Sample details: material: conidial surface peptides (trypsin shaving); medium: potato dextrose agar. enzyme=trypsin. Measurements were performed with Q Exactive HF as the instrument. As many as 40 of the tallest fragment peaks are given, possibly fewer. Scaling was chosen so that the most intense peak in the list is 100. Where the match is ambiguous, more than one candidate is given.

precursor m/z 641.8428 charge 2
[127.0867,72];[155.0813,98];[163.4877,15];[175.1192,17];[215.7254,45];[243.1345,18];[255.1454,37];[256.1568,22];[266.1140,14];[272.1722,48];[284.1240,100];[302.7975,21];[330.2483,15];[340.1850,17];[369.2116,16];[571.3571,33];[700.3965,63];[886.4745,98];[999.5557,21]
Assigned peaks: 175.12 = y1 +R | 272.17 = y2 +P | 571.36 = y5 +SVI | 700.40 = y6 +E | 886.47 = y7 +W | 999.56 = y8 +L | 155.08 = b2 +GP | 284.12 = b3 +E | 255.15 = y2-NH3 | 266.11 = b3-H2O | 127.09 = a2 | 243.13 = EL internal | 340.19 = PEL internal
Best match: GPELWESVIPR
ID confidence: 0.99
Molecular formula: C59H91N15O17; Precursor mass error: -0.5 ppm; Explained intensity: 83%; Observed mass: 1281.671 Da; Residues whose order the peaks leave open: G1-P2, S7-I9